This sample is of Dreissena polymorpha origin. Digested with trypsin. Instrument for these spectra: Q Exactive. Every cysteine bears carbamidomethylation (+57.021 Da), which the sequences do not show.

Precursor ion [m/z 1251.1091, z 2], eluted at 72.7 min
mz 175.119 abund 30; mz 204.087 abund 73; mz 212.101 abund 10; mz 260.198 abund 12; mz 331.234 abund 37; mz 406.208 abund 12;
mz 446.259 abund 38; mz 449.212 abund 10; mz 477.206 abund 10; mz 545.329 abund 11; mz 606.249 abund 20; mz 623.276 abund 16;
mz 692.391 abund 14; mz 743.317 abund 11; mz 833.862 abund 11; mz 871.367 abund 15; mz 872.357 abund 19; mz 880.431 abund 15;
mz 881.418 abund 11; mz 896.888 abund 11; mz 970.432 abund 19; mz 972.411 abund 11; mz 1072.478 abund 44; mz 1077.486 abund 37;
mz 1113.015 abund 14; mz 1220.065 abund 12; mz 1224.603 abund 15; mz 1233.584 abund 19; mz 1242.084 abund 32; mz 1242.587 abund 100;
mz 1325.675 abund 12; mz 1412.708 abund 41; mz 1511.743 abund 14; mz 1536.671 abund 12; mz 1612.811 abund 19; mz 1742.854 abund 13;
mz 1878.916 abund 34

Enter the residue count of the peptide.
The peptide is 21 residues long.

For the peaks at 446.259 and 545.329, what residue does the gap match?
The difference is 99.070, which corresponds to valine (V), residue mass 99.068.

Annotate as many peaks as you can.
260.198: y2 +IK; 331.234: y3 +A; 446.259: y4 +D; 545.329: y5 +V; 692.391: y6 +F; 1224.603: y10; 1325.675: y11 +T; 1412.708: y12 +S; 1612.811: y14 +TV; 1878.916: y16 +HE; 623.276: b5; 477.206: b4-NH3; 606.249: b5-NH3; 743.317: b6-NH3; 871.367: b7-H2O; 872.357: b7-NH3; 972.411: b8-H2O; 1072.478: b9-NH3; 1536.671: b13-NH3; 896.888: b15-NH3^2; 970.432: b16-NH3^2; 1077.486: b18-NH3^2; 1113.015: b19-NH3^2; 1242.084: p-H2O^2; 1242.587: p-NH3^2

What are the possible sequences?
1. QIDHEHETVSTFEQQFVDAIK, highly likely, 90%

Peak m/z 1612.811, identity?
Ion: y14. m/z: 1612.811. Corresponds to the last 14 residues (TVSTFEQQFVDAIK), charge 1+.

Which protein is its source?
Guanine nucleotide-binding protein subunit alpha (DPMN_029483, A0A9D4LWJ1), residues 109 to 129 (other genes whose proteins hold it: 1).